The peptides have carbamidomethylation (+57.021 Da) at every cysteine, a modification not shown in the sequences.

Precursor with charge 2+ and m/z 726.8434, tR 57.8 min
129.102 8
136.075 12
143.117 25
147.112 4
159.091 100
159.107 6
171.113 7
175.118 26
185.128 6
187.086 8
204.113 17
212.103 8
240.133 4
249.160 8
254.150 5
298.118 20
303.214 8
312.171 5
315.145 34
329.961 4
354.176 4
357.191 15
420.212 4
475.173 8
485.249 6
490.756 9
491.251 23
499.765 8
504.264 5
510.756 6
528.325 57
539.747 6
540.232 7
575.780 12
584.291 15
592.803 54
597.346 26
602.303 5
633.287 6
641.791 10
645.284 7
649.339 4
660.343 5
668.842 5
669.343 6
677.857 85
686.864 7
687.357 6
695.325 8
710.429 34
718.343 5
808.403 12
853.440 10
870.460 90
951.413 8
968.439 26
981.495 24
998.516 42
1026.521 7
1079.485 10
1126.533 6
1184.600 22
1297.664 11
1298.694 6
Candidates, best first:
1. GIWQCLS[Phospho]PQKR (0.99)
Modifications: phosphorylation on S7 | Error: -1.5 ppm | Cleavages seen: 8 of 10 | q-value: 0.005 | Observed mass: 1451.672 Da
Fragment assignments: 143.117 a2, 159.091 immonium W, 171.113 b2, 175.118 y1, 303.214 y2, 315.145 int(WQ), 357.191 b3, 475.173 int(WQC), 485.249 b4, 499.765 y8-H3PO4 2+, 528.325 y4, 539.747 y8-H2O 2+, 540.232 y8-NH3 2+, 592.803 y9-H3PO4 2+, 597.346 y5-H3PO4, 641.791 y9 2+, 645.284 b5, 649.339 y10-H3PO4 2+, 677.857 precursor-H3PO4 2+, 695.325 y5, 710.429 y6-H3PO4, 808.403 y6, 870.460 y7-H3PO4, 951.413 y7-NH3, 968.439 y7, 998.516 y8-H3PO4, 1184.600 y9-H3PO4

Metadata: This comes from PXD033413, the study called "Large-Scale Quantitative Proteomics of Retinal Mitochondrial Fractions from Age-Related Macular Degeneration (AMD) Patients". Sample species: Homo sapiens. Experimental condition: material: retinal pigment epithelium, organelle-enriched fraction; clinical group: no AMD (Minnesota Grading System stage 1). Protease: trypsin. Instrument | Orbitrap Fusion Lumos.